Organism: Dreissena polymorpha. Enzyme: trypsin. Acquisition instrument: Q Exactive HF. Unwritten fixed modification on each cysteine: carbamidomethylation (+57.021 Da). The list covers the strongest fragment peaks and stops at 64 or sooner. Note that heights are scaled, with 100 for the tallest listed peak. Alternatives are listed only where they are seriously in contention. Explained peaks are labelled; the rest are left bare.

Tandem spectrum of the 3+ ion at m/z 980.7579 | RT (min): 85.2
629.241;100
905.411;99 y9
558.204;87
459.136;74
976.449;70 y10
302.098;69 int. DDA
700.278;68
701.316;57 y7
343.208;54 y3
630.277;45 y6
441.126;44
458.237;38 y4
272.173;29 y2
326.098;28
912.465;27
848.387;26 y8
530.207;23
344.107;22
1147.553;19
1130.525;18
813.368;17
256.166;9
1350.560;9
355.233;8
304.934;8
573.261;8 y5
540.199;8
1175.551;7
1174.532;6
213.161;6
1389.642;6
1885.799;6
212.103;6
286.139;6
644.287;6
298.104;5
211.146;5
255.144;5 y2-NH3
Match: DDSDFPPIVLDNGSGM(+15.99)CKAGFAGDDAPR (highly likely)
Elemental formula: C123H186N34O46S2; Theoretical neutral mass: 2939.2702 Da; Bond coverage: 9 of 27; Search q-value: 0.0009; Protein: Actin (DPMN_090914, A0A9D4L0N4); Taxon: Dreissena polymorpha; Stretches of unproven order: D1-K18, P27-R28